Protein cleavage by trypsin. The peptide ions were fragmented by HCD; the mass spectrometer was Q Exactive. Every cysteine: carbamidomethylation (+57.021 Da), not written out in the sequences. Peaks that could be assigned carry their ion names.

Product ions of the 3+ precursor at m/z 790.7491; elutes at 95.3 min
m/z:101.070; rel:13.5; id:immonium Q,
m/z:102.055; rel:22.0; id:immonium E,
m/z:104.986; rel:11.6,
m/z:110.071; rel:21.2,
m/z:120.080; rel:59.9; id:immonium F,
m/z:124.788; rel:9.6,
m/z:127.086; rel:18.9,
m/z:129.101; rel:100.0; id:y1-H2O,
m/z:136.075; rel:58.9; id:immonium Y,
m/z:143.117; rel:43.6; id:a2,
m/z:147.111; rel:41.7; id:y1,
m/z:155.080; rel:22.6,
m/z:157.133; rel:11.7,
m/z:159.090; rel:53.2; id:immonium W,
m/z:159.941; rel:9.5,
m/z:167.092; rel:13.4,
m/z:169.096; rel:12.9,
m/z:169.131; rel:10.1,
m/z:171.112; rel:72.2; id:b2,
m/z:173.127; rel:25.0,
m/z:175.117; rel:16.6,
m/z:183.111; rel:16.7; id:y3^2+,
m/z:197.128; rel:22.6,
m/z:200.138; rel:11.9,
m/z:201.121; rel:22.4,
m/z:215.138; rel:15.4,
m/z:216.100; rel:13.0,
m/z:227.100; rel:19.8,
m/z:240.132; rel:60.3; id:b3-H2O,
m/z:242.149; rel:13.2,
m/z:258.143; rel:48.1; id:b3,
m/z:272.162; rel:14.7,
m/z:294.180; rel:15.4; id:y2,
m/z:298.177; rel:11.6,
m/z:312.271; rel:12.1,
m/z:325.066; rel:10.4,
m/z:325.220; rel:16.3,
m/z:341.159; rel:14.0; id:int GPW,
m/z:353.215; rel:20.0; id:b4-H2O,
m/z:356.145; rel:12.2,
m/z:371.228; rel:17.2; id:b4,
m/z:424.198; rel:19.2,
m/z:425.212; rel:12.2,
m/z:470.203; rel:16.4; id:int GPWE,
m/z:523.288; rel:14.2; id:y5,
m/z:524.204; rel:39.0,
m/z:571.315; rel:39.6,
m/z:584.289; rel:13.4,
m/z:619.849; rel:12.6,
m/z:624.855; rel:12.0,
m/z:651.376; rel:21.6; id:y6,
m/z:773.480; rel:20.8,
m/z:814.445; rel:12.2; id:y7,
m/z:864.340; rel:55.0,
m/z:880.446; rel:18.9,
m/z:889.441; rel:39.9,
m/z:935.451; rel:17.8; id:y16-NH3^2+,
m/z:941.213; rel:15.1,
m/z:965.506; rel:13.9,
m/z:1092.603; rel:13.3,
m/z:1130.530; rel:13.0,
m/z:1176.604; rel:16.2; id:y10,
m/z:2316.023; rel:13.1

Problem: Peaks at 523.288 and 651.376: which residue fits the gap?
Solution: Between the peaks lies a gap of 128.088, matching lysine (K), for which the residue mass is 128.095.

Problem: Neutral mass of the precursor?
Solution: It comes to 2369.225 Da, via (m/z − 1.00728) × 3.

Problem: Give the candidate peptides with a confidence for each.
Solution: VASIIQGPWEITNFYKGTAFK
Assignment confidence: 99%

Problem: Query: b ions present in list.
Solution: b2, b3 and b4.

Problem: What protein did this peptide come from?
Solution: Maltose-binding protein (malE, Q7AKP1), residues 262 to 282.

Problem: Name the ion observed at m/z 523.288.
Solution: The ion y5 accounts for m/z 523.288: the last 5 residues (GTAFK), charge 1+.